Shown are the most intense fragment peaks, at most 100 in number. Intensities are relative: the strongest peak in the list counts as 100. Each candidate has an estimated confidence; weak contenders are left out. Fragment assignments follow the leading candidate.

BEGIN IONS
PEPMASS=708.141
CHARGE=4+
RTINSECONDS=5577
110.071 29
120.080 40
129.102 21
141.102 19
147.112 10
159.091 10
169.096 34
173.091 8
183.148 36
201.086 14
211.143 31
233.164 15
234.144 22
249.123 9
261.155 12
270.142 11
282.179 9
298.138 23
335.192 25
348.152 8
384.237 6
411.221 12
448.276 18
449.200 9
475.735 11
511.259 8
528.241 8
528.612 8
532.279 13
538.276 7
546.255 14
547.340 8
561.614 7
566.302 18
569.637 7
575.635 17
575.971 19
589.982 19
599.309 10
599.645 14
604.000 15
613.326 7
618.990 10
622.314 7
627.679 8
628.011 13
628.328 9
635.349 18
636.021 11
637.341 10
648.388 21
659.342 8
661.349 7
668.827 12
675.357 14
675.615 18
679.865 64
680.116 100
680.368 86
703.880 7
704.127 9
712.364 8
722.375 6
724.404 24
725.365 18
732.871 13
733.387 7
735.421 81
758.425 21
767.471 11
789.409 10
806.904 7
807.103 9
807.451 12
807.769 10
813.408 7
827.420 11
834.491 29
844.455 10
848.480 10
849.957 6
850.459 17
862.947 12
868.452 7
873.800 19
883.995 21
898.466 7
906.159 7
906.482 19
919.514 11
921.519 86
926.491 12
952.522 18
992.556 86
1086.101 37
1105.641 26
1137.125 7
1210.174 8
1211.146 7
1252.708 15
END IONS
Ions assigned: [(147.112, "y1"), (234.144, "y2"), (335.192, "y3"), (448.276, "y4"), (547.340, "y5"), (648.388, "y6"), (735.421, "y7"), (834.491, "y8"), (921.519, "y9"), (992.556, "y10"), (1105.641, "y11"), (1252.708, "y12"), (848.480, "y16²⁺"), (883.995, "y17²⁺"), (952.522, "y18²⁺"), (635.349, "y18³⁺"), (1086.101, "y21²⁺"), (724.404, "y21³⁺"), (1210.174, "y23²⁺"), (807.103, "y23³⁺"), (873.800, "y25³⁺"), (906.159, "y26³⁺"), (679.865, "y26⁴⁺"), (211.143, "b2"), (282.179, "b3"), (411.221, "b4"), (659.342, "b6"), (827.420, "b8"), (926.491, "b9"), (532.279, "b10²⁺"), (725.365, "b14²⁺"), (789.409, "b15²⁺"), (862.947, "b16²⁺"), (575.635, "b16³⁺"), (613.326, "b17³⁺"), (129.102, "y1-H2O"), (159.091, "y3-H2O²⁺"), (183.148, "a2"), (703.880, "prec-NH3⁴⁺"), (141.102, "int(PA-CO)"), (169.096, "int(PA)"), (173.091, "int(AE-CO)"), (201.086, "int(AE)"), (249.123, "int(FT)"), (270.142, "int(TPA)"), (298.138, "int(PAE)"), (348.152, "int(AEF)"), (449.200, "int(AEFT)"), (546.255, "int(PAEFT)"), (110.071, "Imm-H"), (120.080, "Imm-F"), (575.971, "b16³⁺ M+1"), (680.116, "y26⁴⁺ M+1"), (680.368, "y26⁴⁺ M+2"), (704.127, "prec-NH3⁴⁺ M+1")]
ID: LPAEFTPAVHASLDKFLASVSTVLTSK, 99%
PTMs: none | Theoretical neutral mass: 2828.5324 Da | Protein: Hemoglobin subunit alpha (HBA1, P69905) | Precursor neutral mass: 2828.535 Da | Order taken from the database: F5-T6, P7-A8, S12-D14

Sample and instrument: Material from Homo sapiens was analysed. Fragmentation was carried out by HCD.